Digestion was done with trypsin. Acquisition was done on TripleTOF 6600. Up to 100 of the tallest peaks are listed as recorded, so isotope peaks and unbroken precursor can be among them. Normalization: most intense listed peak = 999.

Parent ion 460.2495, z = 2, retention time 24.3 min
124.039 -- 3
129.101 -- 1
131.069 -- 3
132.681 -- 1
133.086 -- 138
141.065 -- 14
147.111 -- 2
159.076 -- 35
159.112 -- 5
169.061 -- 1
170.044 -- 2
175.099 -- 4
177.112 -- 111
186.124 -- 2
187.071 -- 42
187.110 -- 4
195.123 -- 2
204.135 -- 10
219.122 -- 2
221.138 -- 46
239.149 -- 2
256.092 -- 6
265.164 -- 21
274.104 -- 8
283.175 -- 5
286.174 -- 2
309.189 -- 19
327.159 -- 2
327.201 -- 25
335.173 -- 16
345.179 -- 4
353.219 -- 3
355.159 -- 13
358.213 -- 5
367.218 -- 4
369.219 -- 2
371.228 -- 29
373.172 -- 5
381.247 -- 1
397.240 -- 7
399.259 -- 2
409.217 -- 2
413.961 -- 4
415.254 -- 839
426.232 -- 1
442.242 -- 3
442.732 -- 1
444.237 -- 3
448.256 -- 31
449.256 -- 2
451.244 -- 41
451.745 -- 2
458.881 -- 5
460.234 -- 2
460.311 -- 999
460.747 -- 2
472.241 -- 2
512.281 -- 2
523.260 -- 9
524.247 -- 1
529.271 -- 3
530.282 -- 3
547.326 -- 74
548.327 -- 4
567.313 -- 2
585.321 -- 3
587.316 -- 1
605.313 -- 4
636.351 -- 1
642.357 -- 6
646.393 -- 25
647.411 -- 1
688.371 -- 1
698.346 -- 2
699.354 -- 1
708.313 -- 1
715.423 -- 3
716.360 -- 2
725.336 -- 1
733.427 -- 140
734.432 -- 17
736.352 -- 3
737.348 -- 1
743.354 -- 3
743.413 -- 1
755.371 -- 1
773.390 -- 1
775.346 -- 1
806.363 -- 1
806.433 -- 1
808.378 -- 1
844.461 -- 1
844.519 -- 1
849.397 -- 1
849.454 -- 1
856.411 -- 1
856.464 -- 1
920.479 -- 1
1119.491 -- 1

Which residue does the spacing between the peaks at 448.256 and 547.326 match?
A gap of 99.070 fits valine (V), residue mass 99.068.

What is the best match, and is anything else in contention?
- GESVVLMGK	almost certain

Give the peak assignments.
129.10: y1-H2O, 147.11: y1, 159.08: a2, 169.06: b2-H2O, 186.12: y2-H2O, 187.07: b2, 204.14: y2, 256.09: b3-H2O, 274.10: b3, 286.17: int(SVV), 335.17: y3, 355.16: b4-H2O, 358.21: y7-H2O^2+, 367.22: y7^2+, 373.17: b4, 399.26: int(SVVL), 448.26: y4, 449.26: y4 iso1, 451.24: p-H2O^2+, 451.75: p-H2O^2+ iso1, 472.24: b5, 547.33: y5, 548.33: y5 iso1, 567.31: b6-H2O, 585.32: b6, 646.39: y6, 688.37: a7, 698.35: b7-H2O, 699.35: b7-H2O iso1, 716.36: b7, 733.43: y7, 734.43: y7 iso1, 755.37: b8-H2O, 773.39: b8, 844.46: y8-H2O

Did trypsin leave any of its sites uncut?
There are none.

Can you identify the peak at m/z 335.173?
You are looking at y3 at m/z 335.173, which corresponds to the last 3 residues (MGK), charge 1+.

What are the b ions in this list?
b2, b3, b4, b5, b6, b7 and b8.